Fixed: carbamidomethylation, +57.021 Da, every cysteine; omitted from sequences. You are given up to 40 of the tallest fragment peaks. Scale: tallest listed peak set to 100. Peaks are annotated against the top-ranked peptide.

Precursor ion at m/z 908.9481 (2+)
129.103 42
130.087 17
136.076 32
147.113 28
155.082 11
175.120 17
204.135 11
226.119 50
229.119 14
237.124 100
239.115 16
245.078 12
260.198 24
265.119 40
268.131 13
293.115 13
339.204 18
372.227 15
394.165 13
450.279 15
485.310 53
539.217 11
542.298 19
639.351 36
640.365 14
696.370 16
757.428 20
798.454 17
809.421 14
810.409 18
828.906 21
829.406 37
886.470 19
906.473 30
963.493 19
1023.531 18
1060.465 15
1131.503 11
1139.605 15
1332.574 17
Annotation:
147.113,y1 +K
260.198,y2 +L
485.310,y4 +PQ
757.428,y7 +ASN
886.470,y8 +E
1023.531,y9 +H
265.119,b2 +TY
394.165,b3 +E
1060.465,b9
1131.503,b10 +A
1332.574,b12 +SN
129.103,y1-18
130.087,y1-17
237.124,a2
226.119,int(PQ)
239.115,int(TH)
293.115,int(YE)
339.204,int(PQL)
136.076,Y immonium
Sequence: TYEEGLTHEASNPQLK [firm]
PTMs: none | Theoretical neutral mass: 1815.8639 Da | Error: +9.8 ppm | Share of listed intensity explained: 59% | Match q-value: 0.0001 | Organism: Cavia porcellus | Residues whose order the peaks leave open: T1-Y2, E4-T7, S11-N12, P13-Q14

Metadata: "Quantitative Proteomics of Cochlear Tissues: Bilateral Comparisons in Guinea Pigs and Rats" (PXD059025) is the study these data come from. The study's record names Rattus norvegicus and Cavia porcellus. Proteolytic enzyme: trypsin. The instrument in this experiment was Q Exactive; ions were fragmented by HCD.